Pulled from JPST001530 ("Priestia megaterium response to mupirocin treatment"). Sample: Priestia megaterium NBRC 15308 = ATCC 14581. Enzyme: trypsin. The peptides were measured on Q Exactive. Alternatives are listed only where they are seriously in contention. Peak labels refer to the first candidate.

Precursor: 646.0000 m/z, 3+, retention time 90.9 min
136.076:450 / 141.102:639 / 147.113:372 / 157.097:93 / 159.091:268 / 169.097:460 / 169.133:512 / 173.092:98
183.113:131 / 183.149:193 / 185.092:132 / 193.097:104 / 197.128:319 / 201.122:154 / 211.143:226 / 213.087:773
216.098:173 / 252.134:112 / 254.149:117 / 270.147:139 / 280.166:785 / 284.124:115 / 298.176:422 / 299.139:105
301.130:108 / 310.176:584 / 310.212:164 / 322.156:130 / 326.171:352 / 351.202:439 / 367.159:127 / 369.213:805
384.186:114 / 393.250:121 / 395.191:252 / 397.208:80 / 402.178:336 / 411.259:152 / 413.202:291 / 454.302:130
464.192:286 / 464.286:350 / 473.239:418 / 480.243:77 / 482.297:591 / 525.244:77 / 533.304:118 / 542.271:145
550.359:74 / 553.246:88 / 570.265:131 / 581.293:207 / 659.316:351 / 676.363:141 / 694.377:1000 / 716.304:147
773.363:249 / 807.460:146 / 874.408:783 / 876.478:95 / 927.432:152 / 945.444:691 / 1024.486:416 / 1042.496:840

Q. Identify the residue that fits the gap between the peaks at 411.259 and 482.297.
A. The separation is 71.038, consistent with alanine (A) at residue mass 71.037.

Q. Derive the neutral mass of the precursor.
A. The value is 1934.978 Da, the product of (m/z − 1.00728) and 3.

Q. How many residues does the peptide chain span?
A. The peptide is 17 residues long.

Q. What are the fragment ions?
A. {"b(7)": 694.38, "y(8)": 1042.50, "int. PVTA": 369.21, "int. PVT-18": 280.17, "y(6)": 874.41, "int. PD": 213.09, "y(7)": 945.44, "int. AP-28": 141.10, "b(5)": 482.30, "y(2)": 310.18, "int. PV-28": 169.13, "int. AP": 169.10, "immonium Y": 136.08, "int. PVT": 298.18, "y(3)": 473.24, "y(8)-18": 1024.49, "y(1)": 147.11, "int. PDL": 326.17, "y(4)": 659.32, "b(5)-18": 464.29, "int. TNW": 402.18, "int. PV": 197.13, "int. PDLS": 413.20, "int. NWY": 464.19, "immonium W": 159.09, "y(5)": 773.36, "b(2)": 211.14, "int. PVTAPD": 581.29, "a(2)": 183.15, "int. TN": 216.10, "b(3)": 310.21, "int. VT": 201.12, "b(4)": 411.26, "y(7)-18": 927.43, "b(8)": 807.46, "b(7)-18": 676.36, "int. TAP": 270.15, "int. SP": 185.09, "int. PATNW": 570.27, "int. VT-18": 183.11, "a(5)": 454.30, "b(4)-18": 393.25, "int. APD": 284.12, "int. PATN": 384.19, "int. TAP-18": 252.13, "int. NW": 301.13, "int. TA": 173.09, "b(9)-18": 876.48, "int. SP-28": 157.10, "int. APDL": 397.21}

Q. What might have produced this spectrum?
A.
#1 IPVTAPDLSPATNWYYK	0.99

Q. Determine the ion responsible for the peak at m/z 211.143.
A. Identity of m/z 211.143: b(2) - the first 2 residues (IP), charge 1+.

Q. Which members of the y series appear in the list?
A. y1, y2, y3, y4, y5, y6, y7 and y8.

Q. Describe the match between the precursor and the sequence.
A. Error +0.2 ppm vs. calculated m/z 645.9999.

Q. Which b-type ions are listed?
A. b2, b3, b4, b5, b7 and b8.